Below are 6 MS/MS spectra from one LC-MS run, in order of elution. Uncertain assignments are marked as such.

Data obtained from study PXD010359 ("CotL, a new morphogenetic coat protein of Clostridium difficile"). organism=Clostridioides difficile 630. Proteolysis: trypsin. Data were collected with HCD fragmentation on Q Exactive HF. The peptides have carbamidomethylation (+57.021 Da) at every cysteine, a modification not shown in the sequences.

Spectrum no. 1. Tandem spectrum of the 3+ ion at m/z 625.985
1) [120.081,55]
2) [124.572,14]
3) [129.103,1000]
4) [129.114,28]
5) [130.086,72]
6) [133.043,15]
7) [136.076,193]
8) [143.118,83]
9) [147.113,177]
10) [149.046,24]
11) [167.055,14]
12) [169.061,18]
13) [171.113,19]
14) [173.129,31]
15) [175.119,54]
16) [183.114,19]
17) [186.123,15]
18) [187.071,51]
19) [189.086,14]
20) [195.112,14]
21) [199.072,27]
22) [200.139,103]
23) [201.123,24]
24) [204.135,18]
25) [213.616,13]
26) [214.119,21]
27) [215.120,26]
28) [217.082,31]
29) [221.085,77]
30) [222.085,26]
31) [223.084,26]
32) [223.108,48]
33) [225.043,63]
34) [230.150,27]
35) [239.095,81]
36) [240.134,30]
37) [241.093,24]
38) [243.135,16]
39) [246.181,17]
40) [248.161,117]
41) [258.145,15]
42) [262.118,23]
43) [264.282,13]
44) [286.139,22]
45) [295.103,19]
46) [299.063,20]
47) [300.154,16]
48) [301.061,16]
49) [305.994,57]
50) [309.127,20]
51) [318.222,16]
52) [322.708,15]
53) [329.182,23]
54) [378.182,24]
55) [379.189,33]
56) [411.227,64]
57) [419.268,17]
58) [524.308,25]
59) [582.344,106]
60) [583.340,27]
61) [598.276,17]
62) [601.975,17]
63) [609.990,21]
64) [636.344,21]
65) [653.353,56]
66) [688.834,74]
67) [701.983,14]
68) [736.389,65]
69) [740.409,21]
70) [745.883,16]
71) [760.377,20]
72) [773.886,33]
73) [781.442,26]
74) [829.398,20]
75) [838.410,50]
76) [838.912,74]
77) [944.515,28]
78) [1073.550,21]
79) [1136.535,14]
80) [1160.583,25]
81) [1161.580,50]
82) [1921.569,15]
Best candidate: AKEGLSESEYKEIYTK isolated at M+1 (confidence 99%)
Elemental formula: C83H131N19O30; Backbone bonds with an ion: 13 of 15; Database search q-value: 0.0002; Precursor neutral mass: 1874.933 Da (M+1 peak)
Interpreted peaks:
m/z 147.11: y1
m/z 248.16: y2
m/z 411.23: y3
m/z 524.31: y4
m/z 653.35: y5
m/z 781.44: y6
m/z 944.52: y7
m/z 1073.55: y8
m/z 1160.58: y9
m/z 688.83: y11^2
m/z 773.89: y13^2
m/z 838.41: y14^2
m/z 601.98: y15^3
m/z 200.14: b2
m/z 329.18: b3
m/z 129.10: y1-H2O
m/z 130.09: y1-NH3
m/z 230.15: y2-H2O
m/z 829.40: y14-H2O^2
m/z 183.11: b2-NH3
m/z 240.13: internal GLS-H2O
m/z 258.15: internal GLS
m/z 300.15: internal EGL
m/z 136.08: imm. Y
m/z 838.91: y14^2+i
m/z 1161.58: y9+i

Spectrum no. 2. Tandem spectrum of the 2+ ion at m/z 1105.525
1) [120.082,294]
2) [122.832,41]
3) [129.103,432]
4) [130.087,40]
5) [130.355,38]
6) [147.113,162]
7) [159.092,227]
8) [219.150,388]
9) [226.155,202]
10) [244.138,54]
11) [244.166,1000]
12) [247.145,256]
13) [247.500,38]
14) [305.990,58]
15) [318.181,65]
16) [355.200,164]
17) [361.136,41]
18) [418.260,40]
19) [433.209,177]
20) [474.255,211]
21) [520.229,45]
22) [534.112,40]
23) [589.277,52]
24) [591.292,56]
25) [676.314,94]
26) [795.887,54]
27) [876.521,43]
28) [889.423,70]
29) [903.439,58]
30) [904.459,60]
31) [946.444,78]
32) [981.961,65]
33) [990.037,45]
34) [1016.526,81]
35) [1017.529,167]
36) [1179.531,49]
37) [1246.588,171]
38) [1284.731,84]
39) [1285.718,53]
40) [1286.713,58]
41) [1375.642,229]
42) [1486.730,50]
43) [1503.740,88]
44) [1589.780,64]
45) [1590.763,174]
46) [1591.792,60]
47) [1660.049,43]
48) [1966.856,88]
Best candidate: FVADWSKEN(+0.98)DINLSDTEPK isolated at M+1 (confidence 90%)
Elemental formula: C97H145N23O36; Backbone bonds with an ion: 14 of 18; Precursor neutral mass: 2209.035 Da (M+1 peak)
Interpreted peaks:
m/z 147.11: y1
m/z 244.17: y2
m/z 474.26: y4
m/z 589.28: y5
m/z 676.31: y6
m/z 903.44: y8
m/z 1016.53: y9
m/z 1246.59: y11
m/z 1375.64: y12
m/z 1503.74: y13
m/z 1590.76: y14
m/z 795.89: y14^2
m/z 946.44: y16^2
m/z 981.96: y17^2
m/z 247.15: b2
m/z 318.18: b3
m/z 433.21: b4
m/z 129.10: y1-H2O
m/z 130.09: y1-NH3
m/z 226.16: y2-H2O
m/z 355.20: y3-H2O
m/z 219.15: a2
m/z 120.08: imm. F
m/z 159.09: imm. W
m/z 1017.53: y9+i

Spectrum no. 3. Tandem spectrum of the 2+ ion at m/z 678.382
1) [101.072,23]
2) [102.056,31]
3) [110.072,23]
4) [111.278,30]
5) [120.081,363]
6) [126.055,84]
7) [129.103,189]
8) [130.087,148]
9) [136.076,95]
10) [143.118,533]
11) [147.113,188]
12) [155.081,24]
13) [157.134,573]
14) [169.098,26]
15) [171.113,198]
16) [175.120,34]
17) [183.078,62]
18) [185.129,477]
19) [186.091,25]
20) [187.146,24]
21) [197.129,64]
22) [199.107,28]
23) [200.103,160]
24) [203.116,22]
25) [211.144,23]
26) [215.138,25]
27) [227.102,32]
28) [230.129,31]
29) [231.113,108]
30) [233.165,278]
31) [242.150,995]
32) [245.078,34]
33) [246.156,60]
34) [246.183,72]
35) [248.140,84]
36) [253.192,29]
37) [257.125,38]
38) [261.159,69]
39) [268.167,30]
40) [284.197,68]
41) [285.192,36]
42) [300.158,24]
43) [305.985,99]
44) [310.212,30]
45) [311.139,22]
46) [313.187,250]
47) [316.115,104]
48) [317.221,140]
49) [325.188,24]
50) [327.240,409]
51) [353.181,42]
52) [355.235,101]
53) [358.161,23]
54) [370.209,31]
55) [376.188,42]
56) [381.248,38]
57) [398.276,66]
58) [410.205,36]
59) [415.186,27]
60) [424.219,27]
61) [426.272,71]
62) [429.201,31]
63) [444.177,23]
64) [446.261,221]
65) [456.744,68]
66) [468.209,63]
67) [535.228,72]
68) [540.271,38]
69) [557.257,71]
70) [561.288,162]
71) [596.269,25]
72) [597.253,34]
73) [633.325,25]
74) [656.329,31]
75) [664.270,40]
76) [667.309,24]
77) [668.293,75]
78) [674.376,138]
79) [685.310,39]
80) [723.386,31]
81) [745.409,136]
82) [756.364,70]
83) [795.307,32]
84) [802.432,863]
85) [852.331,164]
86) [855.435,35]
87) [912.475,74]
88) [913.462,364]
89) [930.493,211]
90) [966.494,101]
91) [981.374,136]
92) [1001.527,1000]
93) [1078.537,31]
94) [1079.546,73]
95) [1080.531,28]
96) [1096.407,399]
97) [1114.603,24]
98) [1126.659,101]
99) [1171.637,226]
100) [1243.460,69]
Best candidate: ALGIAQGALDEAVK (confidence 99%)
Elemental formula: C59H102N16O20; Backbone bonds with an ion: 12 of 13; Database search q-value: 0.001; Precursor neutral mass: 1354.749 Da
Interpreted peaks:
m/z 147.11: y1
m/z 246.18: y2
m/z 317.22: y3
m/z 446.26: y4
m/z 561.29: y5
m/z 674.38: y6
m/z 745.41: y7
m/z 802.43: y8
m/z 930.49: y9
m/z 1001.53: y10
m/z 1114.60: y11
m/z 1171.64: y12
m/z 185.13: b2
m/z 242.15: b3
m/z 355.24: b4
m/z 426.27: b5
m/z 129.10: y1-H2O
m/z 130.09: y1-NH3
m/z 912.48: y9-H2O
m/z 913.46: y9-NH3
m/z 456.74: y9-H2O^2
m/z 157.13: a2
m/z 327.24: a4
m/z 398.28: a5
m/z 143.12: internal LG-CO
m/z 171.11: internal LG
m/z 200.10: internal AQ
m/z 245.08: internal DE
m/z 257.13: internal AQG
m/z 284.20: internal LGI
m/z 300.16: internal ALD
m/z 313.19: internal IAQ
m/z 316.12: internal DEA
m/z 358.16: internal LDE
m/z 370.21: internal GIAQ
m/z 415.19: internal DEAV
m/z 429.20: internal ALDE
m/z 101.07: imm. Q
m/z 102.06: imm. E

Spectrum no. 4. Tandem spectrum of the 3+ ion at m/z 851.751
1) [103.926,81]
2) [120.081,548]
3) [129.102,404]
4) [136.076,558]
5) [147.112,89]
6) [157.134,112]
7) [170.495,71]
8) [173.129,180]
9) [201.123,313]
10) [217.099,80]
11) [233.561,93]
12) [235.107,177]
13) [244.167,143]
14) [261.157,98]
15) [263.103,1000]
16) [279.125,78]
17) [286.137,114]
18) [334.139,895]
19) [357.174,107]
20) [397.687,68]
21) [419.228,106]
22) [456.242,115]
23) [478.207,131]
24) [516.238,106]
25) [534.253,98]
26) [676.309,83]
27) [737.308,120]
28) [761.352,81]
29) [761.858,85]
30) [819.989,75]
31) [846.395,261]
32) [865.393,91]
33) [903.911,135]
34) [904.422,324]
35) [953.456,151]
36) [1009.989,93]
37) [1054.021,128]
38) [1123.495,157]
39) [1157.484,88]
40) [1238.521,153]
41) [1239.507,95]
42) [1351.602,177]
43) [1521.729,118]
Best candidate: FDAISIVDGIAVIDEEKCVNCGK isolated at M+1 (confidence 99%)
Elemental formula: C109H178N28O38S2; Backbone bonds with an ion: 14 of 22; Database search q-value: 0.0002; Precursor neutral mass: 2552.231 Da (M+1 peak)
Interpreted peaks:
m/z 147.11: y1
m/z 478.21: y4
m/z 737.31: y6
m/z 865.39: y7
m/z 1123.50: y9
m/z 1238.52: y10
m/z 1351.60: y11
m/z 676.31: y11^2
m/z 1521.73: y13
m/z 761.35: y13^2
m/z 846.40: y15^2
m/z 903.91: y16^2
m/z 953.46: y17^2
m/z 1009.99: y18^2
m/z 263.10: b2
m/z 334.14: b3
m/z 534.25: b5
m/z 129.10: y1-H2O
m/z 516.24: b5-H2O
m/z 235.11: a2
m/z 173.13: internal IS-CO
m/z 201.12: internal IS
m/z 286.14: internal DGI
m/z 357.17: internal DGIA
m/z 120.08: imm. F
m/z 761.86: y13^2+i

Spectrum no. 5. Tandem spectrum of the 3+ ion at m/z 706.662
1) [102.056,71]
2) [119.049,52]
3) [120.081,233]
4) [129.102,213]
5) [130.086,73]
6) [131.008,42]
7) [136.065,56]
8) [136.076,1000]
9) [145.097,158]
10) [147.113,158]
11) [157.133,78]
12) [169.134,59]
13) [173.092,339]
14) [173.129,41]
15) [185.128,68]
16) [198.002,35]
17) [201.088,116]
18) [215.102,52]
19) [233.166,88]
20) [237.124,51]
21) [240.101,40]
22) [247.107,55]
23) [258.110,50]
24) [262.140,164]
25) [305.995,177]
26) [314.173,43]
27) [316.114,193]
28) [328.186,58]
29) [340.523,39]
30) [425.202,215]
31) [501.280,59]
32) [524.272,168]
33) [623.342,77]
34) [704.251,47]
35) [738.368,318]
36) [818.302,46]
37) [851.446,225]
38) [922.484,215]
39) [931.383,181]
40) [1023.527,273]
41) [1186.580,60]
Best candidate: AEDMQENLYTAIDVVYDK isolated at M+1 (confidence 99%)
Elemental formula: C92H141N21O34S; Backbone bonds with an ion: 14 of 17; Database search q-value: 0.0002; Precursor neutral mass: 2116.964 Da (M+1 peak)
Interpreted peaks:
m/z 147.11: y1
m/z 262.14: y2
m/z 425.20: y3
m/z 524.27: y4
m/z 623.34: y5
m/z 738.37: y6
m/z 851.45: y7
m/z 922.48: y8
m/z 1023.53: y9
m/z 1186.58: y10
m/z 201.09: b2
m/z 316.11: b3
m/z 704.25: b6
m/z 818.30: b7
m/z 931.38: b8
m/z 129.10: y1-H2O
m/z 130.09: y1-NH3
m/z 173.09: a2
m/z 157.13: internal AI-CO
m/z 185.13: internal AI
m/z 215.10: internal DV
m/z 258.11: internal QE
m/z 314.17: internal DVV
m/z 328.19: internal IDV
m/z 102.06: imm. E
m/z 136.08: imm. Y

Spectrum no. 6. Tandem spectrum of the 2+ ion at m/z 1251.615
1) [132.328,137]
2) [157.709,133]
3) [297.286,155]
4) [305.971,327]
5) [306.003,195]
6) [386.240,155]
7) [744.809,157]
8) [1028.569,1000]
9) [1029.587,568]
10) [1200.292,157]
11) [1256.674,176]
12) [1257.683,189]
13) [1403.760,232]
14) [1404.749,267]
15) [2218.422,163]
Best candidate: QDSNTEYFIFDIPTIINDLSR isolated at M+1 (confidence 60%)
Precursor neutral mass: 2501.215 Da (M+1 peak)
Interpreted peaks:
m/z 1028.57: y9
m/z 1256.67: y11
m/z 1403.76: y12
m/z 1257.68: y11+i